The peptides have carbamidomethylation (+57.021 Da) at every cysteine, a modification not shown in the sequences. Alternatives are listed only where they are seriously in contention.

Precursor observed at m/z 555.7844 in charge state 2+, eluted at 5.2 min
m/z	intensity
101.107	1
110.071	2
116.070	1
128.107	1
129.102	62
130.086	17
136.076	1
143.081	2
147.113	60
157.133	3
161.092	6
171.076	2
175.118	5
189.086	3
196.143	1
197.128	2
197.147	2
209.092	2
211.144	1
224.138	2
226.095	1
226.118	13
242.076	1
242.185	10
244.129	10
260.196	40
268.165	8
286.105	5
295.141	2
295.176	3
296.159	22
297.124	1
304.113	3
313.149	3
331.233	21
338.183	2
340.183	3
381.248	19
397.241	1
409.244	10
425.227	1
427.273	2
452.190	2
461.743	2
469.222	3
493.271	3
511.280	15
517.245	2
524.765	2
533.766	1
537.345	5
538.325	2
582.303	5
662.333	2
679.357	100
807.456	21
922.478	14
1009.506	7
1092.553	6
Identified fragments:
y1 +R	175.12
y2 +Y	338.18
y3 +M	469.22
y4 +L	582.30
y5 +P	679.36
y5++	340.18
y6 +K	807.46
y7 +D	922.48
y7++	461.74
y8 +S	1009.51
b2 +TS	189.09
b3 +D	304.11
y3-NH3	452.19
y5-NH3	662.33
b2-H2O	171.08
b3-H2O	286.11
a2	161.09
K immonium	101.11
Y immonium	136.08
Rank 1: TSDKPLMYR 99%
Calculated mass: 1109.5539 Da
Precursor mass error: +0.3 ppm
Share of listed intensity explained: 34%
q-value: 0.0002
Observed mass: 1109.554 Da
Residues the ladder does not order: none

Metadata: Proteolysis: trypsin. The instrument used was Orbitrap Fusion Lumos.